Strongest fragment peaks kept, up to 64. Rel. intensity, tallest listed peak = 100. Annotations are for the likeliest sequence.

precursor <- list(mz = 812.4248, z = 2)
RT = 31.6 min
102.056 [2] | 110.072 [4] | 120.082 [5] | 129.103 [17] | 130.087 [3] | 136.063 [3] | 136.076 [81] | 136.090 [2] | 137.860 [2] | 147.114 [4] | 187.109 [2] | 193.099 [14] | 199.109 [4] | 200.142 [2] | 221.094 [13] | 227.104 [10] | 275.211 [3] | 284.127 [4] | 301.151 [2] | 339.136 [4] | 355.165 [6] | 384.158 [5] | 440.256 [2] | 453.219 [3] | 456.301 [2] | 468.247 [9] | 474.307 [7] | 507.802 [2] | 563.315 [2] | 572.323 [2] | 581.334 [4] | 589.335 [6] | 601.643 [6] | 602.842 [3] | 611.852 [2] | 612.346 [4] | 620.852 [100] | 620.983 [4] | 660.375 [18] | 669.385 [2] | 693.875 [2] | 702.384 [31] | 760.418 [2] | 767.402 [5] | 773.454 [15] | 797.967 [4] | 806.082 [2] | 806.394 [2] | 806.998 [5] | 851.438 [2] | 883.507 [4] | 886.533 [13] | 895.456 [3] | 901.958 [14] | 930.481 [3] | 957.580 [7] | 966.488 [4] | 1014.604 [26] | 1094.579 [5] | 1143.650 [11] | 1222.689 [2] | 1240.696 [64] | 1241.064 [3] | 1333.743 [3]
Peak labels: 147.114 = y1; 275.211 = y2; 474.307 = y4; 589.335 = y5; 660.375 = y6; 773.454 = y7; 886.533 = y8; 957.580 = y9; 1014.604 = y10; 507.802 = y10++; 1143.650 = y11; 572.323 = y11++; 1240.696 = y12; 620.852 = y12++; 702.384 = y13++; 221.094 = b2; 384.158 = b3; 129.103 = y1-H2O; 130.087 = y1-NH3; 563.315 = y11-H2O++; 1222.689 = y12-H2O; 611.852 = y12-H2O++; 612.346 = y12-NH3++; 693.875 = y13-NH3++; 193.099 = a2; 199.109 = PE-CO internal; 200.142 = AK internal; 227.104 = PE internal; 284.127 = PEG internal; 355.165 = PEGA internal; 468.247 = PEGAL internal; 581.334 = PEGALI internal; 102.056 = immonium E; 136.076 = immonium Y
Call: GYYPEGALIADQAKK
How sure: firm
Could also be: none in contention
Chemical formula: C74H114N18O23
Mass error: +2.8 ppm
Source protein: Branched chain amino acid ABC transporter substrate-binding protein (C3Y92_10800, A0A4P6HKD2)
Measured neutral mass: 1622.835 Da
Termini: one end was not made by the enzyme

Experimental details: Conditions of this sample: material: cells; genotype: wild type; treatment: electron donor: ethanol; dose: 20 mM; medium: sulfate basal medium with cobalt and vitamin B12; time: mid-exponential phase. Enzyme: trypsin. Spectra were acquired by HCD fragmentation; the instrument was Orbitrap Exploris 480.